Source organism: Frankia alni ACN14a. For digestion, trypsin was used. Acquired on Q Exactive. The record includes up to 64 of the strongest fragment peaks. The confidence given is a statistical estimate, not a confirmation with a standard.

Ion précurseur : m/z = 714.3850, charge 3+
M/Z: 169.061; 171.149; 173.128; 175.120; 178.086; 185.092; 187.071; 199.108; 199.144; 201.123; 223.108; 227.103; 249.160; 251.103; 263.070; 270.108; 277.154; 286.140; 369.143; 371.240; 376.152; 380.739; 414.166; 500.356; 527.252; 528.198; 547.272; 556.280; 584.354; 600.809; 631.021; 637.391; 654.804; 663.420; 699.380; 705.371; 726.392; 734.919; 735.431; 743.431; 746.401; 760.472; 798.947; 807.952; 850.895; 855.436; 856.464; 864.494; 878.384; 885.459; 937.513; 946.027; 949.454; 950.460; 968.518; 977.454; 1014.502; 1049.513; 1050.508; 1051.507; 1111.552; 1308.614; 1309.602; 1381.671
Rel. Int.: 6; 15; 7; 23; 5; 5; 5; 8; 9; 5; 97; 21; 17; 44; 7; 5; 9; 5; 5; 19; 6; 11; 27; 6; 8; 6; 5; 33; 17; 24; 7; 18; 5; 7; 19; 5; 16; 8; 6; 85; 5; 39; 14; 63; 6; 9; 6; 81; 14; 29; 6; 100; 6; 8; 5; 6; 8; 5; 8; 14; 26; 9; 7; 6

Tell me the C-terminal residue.
Arginine, R.

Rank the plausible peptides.
SYYIEPDRTGAKPYVLLR [99%]

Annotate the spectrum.
y1 (175.120), y4 (500.356), y5 (663.420), y6 (760.472), y6^2 (380.739), y11^2 (637.391), y13^2 (743.431), y14^2 (807.952), y15^2 (864.494), y16^2 (946.027), y16^3 (631.021), b2 (251.103), b3 (414.166), b4 (527.252), b12 (1381.671), y13-17^2 (734.919), y14-18^2 (798.947), y16-17^2 (937.513), a2 (223.108), internal EP-28 (199.108), internal EP (227.103), internal YI-28 (249.160), internal YI (277.154)